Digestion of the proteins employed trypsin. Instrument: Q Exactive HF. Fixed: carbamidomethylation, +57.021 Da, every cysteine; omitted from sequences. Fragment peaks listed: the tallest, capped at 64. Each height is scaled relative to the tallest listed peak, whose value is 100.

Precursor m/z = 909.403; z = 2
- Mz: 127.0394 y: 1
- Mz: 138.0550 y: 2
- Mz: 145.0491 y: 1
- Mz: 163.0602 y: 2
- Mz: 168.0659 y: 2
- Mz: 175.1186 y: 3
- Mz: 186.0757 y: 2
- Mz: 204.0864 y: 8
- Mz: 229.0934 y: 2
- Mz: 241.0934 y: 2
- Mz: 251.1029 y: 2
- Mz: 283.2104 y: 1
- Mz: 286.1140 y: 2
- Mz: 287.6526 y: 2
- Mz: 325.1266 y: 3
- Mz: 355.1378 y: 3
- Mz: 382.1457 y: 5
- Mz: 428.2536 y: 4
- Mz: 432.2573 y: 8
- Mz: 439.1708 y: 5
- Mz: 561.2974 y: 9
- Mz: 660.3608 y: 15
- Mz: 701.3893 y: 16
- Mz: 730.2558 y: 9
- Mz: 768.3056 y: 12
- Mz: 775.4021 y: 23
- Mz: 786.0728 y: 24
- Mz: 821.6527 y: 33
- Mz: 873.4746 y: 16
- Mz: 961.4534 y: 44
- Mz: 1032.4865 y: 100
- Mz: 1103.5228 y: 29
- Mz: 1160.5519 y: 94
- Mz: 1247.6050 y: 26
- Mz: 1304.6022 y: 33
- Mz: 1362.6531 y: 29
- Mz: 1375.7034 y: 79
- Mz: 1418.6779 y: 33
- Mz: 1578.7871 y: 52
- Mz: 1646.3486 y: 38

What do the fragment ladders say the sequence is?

In neutral form, the 2+ precursor at m/z 909.403 has a mass of 1816.791 Da.

Take water plus a proton (19.018) as the start and read the y series from the C-terminus:
y1 175.1186: +156.1008 = R
y? 432.2573: +257.1387 = a gap that fits E + K, or R + T (order open)
y? 561.2974: +129.0401 = E
y? 660.3608: +99.0634 = V
y? 775.4021: +115.0413 = D
y? 961.4534: +186.0513 = a gap that fits A + D, or E + G (order open)
y? 1032.4865: +71.0331 = A
y? 1103.5228: +71.0363 = A
y? 1160.5519: +57.0291 = G
y? 1304.6022: +144.0503 = a gap that fits G + S (order open)
Difference between MH+ and the last y ion: 513.20 = a gap, not read here

b series, N-terminal residue first, counted from a proton (1.007):
b? 229.0934: +228.0861 = a gap that fits M + P, or N + N (order open)
b? 286.1140: +57.0206 = G

Across the two ladders, b 286.1140 to the complement of y 1304.6022: 228.09 = a gap that fits M + P, or N + N (order open)

That gives [228.0861]G[228.09][144.0503]GAA[186.0513]DVE[257.1387]R; these steps do not settle the rest.

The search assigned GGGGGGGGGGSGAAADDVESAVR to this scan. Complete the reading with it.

GGGG weighs 228.086, for the gap of 228.0861.
GGGG weighs 228.086, for the gap of 228.09.
GS weighs 144.053, for the gap of 144.0503.
AD weighs 186.064, for the gap of 186.0513.
SAV weighs 257.138, for the gap of 257.1387.
Calculated mass 1816.794 Da; observed 1816.791 Da.

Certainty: very high
Identified fragments: 175.1186: y1 | 229.0934: b4 | 286.1140: b5 | 325.1266: b6-H2O | 382.1457: b7-H2O | 432.2573: y4 | 439.1708: b8-H2O | 561.2974: y5 | 660.3608: y6 | 768.3056: b13-H2O | 775.4021: y7 | 961.4534: y9 | 1032.4865: y10 | 1103.5228: y11 | 1160.5519: y12 | 1247.6050: y13 | 1304.6022: y14 | 1418.6779: y16